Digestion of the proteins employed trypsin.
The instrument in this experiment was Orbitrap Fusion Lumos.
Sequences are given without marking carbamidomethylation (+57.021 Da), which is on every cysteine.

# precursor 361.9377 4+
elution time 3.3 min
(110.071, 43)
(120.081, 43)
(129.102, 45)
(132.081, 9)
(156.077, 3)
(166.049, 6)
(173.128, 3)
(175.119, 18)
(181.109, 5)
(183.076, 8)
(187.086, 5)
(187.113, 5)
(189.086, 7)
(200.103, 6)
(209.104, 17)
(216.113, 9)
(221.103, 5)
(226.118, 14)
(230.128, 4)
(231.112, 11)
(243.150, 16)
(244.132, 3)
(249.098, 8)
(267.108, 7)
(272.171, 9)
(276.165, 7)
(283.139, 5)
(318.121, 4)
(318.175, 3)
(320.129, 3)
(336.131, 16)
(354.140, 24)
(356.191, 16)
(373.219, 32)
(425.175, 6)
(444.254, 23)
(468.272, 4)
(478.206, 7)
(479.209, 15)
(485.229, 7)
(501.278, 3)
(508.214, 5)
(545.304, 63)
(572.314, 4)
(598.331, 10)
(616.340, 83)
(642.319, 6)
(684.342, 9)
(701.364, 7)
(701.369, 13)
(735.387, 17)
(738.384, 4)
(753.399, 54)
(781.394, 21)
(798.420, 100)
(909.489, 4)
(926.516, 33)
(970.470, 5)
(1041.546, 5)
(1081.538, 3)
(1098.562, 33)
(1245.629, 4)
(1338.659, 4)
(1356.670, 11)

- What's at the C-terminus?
  That is arginine (R).

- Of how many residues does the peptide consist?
  Peptide length = 13 residues.

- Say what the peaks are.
  175.12 -> y1, 272.17 -> y2, 243.15 -> y4^2, 701.37 -> y6, 798.42 -> y7, 926.52 -> y8, 1041.55 -> y9, 1098.56 -> y10, 1245.63 -> y11, 200.10 -> b2, 684.34 -> y6-NH3, 781.39 -> y7-NH3, 909.49 -> y8-NH3, 1081.54 -> y10-NH3, 1356.67 -> y12-NH3, 183.08 -> b2-NH3, 120.08 -> imm. F

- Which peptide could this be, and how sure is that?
  AQFGDKPSEGRPR (prob. 0.99)

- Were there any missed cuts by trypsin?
  None were missed.